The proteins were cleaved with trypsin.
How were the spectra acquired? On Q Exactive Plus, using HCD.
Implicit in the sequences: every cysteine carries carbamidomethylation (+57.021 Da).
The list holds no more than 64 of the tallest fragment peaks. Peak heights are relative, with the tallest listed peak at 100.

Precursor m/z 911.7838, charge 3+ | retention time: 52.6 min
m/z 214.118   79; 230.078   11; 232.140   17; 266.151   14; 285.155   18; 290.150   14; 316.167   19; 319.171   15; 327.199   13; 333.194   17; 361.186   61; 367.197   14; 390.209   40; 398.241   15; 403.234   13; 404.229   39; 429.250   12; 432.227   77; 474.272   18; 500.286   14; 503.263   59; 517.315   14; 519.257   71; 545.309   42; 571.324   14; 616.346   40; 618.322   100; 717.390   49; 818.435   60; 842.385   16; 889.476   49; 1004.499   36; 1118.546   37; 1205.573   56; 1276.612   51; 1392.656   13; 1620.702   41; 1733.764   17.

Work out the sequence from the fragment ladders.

For the precursor at m/z 911.7838 in charge state 3+, the neutral mass is 2732.330 Da.

Reading the y ions from the C-terminus, with water plus a proton (19.018) as the start:
y2 232.140: +213.122 = a gap consistent with G + R, or N + V
y3 319.171: +87.031 = S
y4 390.209: +71.038 = A
y5 519.257: +129.048 = E
y6 618.322: +99.065 = V
y7 717.390: +99.068 = V
y8 818.435: +101.045 = T
y9 889.476: +71.041 = A
y10 1004.499: +115.023 = D
y11 1118.546: +114.047 = N
y12 1205.573: +87.027 = S
y13 1276.612: +71.039 = A
y 1620.702: +344.090 = a gap, not read here
From the final y ion to the whole peptide (MH+): 1112.63 = a gap, not read here

From the N-terminus, the b series, with one proton (1.007) as its origin:
b 214.118: +213.111 = a gap consistent with G + R, or N + V
b 361.186: +147.068 = F
b 432.227: +71.041 = A
b 545.309: +113.082 = L/I
b 616.346: +71.037 = A

From b 616.346, y 1620.702 and the neutral mass: 497.30 = a gap, not read here

The steps fix <213.111>FALA<497.30><344.090>ASNDATVVEAS<213.122>, where a mass stands for residues that they leave open. Leu and Ile weigh the same, so both are written L.

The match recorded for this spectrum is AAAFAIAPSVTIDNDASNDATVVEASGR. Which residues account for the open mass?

- AAA: calculated 213.111, observed 213.111
- PSVTI: calculated 497.285, observed 497.30
- DND: calculated 344.097, observed 344.090
- GR: calculated 213.123, observed 213.122
Total: 2732.325 Da calculated, 2732.330 Da from the precursor.

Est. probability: 99%
Annotated peaks:
m/z 214.118: b3
m/z 230.078: int DN
m/z 232.140: y2
m/z 290.150: int AAF
m/z 319.171: y3
m/z 333.194: a4
m/z 361.186: b4
m/z 390.209: y4
m/z 403.234: int AFAI
m/z 404.229: a5
m/z 432.227: b5
m/z 517.315: a6
m/z 519.257: y5
m/z 545.309: b6
m/z 616.346: b7
m/z 618.322: y6
m/z 717.390: y7
m/z 818.435: y8
m/z 889.476: y9
m/z 1004.499: y10
m/z 1118.546: y11
m/z 1205.573: y12
m/z 1276.612: y13
m/z 1620.702: y16